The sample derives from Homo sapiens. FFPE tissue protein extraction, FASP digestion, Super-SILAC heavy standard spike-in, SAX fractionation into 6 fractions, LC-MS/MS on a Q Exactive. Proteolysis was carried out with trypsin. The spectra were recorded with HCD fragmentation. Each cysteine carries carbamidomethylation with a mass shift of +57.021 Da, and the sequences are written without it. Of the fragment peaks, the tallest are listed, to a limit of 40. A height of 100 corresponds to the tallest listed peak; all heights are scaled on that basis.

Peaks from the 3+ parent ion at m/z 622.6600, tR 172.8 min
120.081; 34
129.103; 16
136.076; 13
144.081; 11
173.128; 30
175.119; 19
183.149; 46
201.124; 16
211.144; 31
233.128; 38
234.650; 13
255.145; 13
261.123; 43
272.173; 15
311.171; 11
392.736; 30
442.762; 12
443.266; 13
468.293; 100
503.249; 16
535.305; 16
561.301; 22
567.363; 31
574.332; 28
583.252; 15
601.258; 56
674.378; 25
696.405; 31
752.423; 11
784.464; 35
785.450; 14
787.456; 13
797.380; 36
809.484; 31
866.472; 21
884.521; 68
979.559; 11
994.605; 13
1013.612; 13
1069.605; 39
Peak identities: 175.119 [y1] | 272.173 [y2] | 468.293 [y4] | 234.650 [y4++] | 567.363 [y5] | 696.405 [y6] | 809.484 [y7] | 1069.605 [y9] | 535.305 [y9++] | 601.258 [b6] | 797.380 [b8] | 255.145 [y2-NH3] | 583.252 [b6-H2O] | 233.128 [internal PY-CO] | 261.123 [internal PY] | 503.249 [internal PYLE] | 120.081 [imm. F] | 136.076 [imm. Y]
Top hit: PGPFSDPVPYLEVPVPR [fairly confident]
PTMs: none | Molecular formula: C89H132N20O24 | Monoisotopic mass: 1864.9723 Da | Mass error: -7.6 ppm | Explained intensity: 53% | Bond coverage: 8 of 16 | Protein match: Alpha-L-iduronidase (IDUA, P35475) | Location: 629-645 | Protein's organism: Homo sapiens